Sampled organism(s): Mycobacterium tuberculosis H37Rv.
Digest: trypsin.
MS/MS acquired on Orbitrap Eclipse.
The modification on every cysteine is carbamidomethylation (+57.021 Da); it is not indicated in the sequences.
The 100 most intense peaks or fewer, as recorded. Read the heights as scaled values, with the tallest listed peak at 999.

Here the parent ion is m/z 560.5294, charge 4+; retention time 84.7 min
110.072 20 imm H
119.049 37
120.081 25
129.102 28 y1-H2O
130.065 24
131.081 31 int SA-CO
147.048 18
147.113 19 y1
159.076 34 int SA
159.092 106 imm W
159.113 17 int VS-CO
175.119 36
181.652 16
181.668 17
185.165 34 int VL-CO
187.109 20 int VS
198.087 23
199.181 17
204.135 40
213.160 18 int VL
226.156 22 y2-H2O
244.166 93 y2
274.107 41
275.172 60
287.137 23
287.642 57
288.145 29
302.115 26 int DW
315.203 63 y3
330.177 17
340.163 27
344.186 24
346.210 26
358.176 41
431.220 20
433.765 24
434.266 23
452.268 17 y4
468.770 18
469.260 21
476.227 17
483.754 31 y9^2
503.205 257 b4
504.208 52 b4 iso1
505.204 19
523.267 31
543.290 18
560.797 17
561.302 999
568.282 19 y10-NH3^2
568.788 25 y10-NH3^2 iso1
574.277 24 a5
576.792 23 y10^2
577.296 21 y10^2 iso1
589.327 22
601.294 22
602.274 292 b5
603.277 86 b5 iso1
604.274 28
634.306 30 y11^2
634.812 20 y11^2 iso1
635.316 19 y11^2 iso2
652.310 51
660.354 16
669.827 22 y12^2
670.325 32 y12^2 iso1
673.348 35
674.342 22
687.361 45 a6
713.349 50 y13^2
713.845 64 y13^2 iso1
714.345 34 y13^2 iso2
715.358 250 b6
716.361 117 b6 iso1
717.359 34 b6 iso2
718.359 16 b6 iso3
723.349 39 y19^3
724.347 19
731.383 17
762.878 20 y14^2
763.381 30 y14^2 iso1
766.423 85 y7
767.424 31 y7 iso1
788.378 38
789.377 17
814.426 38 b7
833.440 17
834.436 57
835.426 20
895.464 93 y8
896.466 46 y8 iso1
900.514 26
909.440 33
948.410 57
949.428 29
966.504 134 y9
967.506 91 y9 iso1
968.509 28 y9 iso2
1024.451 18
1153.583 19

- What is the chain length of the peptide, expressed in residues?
  Length: 20 residues.

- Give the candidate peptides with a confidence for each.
  ARCDVLVSADWAESNLHAPK
Reliability: very high, 99%
Not ruled out: none close

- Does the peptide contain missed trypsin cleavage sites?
  missed=1; after R2.

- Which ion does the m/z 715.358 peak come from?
  The m/z 715.358 peak is b6, meaning the first 6 residues (ARCDVL), charge 1+.

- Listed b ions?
  b4, b5, b6 and b7.

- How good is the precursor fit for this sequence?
  The m/z should be 560.5286 in theory, so the error is +1.5 ppm.